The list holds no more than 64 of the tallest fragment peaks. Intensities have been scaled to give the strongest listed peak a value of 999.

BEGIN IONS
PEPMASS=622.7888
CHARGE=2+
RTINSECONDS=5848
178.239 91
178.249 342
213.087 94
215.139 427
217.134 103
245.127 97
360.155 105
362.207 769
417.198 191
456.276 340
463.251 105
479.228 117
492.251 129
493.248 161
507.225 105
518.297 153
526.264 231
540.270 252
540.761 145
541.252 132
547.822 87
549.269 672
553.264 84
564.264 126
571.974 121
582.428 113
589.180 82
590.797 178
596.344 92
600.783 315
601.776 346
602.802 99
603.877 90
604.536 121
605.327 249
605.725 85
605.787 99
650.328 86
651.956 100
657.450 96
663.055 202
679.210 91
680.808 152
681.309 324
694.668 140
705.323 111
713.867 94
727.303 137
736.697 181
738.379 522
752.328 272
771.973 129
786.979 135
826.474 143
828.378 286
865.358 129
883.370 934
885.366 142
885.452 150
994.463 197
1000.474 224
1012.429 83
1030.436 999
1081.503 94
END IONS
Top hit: SLSEFGMMFPV, probability 0.99
Modifications: none | Calculated mass: 1243.5617 Da | Share of listed intensity explained: 36% | Backbone bonds with an ion: 5 of 10 | Taxon: Homo sapiens | Observed mass: 1243.563 Da | Stretches of unproven order: S1-E4, G6-M7, P10-V11
Matched peaks:
1030.436  b9+
883.370  b8+
362.207  y3+
215.139  y2+
681.309  y6+
828.378  y7+
752.328  b7+
417.198  b4+
493.248  y4+
865.358  b8-H2O+
564.264  b5+
1012.429  b9-H2O+

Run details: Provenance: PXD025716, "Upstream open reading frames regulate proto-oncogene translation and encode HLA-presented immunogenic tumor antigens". The sample was obtained from Homo sapiens. Conditions of this sample: material: CD34-enriched hematopoietic progenitor cells from mobilized blood; clinical group: benign (no hematological malignancy); extract: HLA class I peptides (W6/32 immunoaffinity); method: nano-LC-MS/MS, Orbitrap Fusion Lumos, CID, positive. Sample preparation did not include digestion with a protease. Fragmented by CID.